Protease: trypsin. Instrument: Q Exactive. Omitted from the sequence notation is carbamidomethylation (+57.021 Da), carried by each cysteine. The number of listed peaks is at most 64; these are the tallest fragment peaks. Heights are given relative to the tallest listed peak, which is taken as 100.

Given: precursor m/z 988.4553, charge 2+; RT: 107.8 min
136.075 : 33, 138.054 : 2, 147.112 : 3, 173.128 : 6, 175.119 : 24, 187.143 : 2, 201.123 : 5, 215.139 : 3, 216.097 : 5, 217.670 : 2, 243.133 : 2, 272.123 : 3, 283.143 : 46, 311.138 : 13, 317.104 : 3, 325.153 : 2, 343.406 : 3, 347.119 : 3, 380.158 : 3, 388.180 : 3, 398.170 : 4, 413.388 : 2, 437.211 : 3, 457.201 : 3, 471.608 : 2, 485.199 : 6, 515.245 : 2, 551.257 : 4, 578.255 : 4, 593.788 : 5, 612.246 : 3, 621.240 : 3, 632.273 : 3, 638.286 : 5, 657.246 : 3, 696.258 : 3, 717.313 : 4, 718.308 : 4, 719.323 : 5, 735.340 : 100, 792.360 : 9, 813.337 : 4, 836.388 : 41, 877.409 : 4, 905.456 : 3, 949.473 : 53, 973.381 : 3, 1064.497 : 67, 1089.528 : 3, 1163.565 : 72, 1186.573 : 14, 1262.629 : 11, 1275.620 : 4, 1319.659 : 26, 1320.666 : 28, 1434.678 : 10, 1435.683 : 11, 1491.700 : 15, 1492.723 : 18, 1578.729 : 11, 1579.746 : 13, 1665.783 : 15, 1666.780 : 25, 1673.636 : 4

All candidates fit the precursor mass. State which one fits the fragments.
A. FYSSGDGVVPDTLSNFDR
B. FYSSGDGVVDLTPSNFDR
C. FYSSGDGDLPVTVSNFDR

FYSSGDGVVDLTPSNFDR, option B. b and y ions matched: 17 for A, 20 for B and 14 for C.

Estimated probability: 99%
Ions assigned:
136.075: imm(Y)
175.119: y1
187.143: internal LT-CO
215.139: internal LT
272.123: internal DGV
283.143: a2
311.138: b2
347.119: internal SSGD
380.158: b3-H2O
398.170: b3
437.211: y3
485.199: b4
551.257: y4
638.286: y5
657.246: b6
696.258: b7-H2O
718.308: y6-NH3
735.340: y6
813.337: b8
836.388: y7
949.473: y8
1064.497: y9
1163.565: y10
1262.629: y11
1319.659: y12
1320.666: y12 isotope
1434.678: y13
1435.683: y13 isotope
1491.700: y14
1578.729: y15
1579.746: y15 isotope
1665.783: y16
1666.780: y16 isotope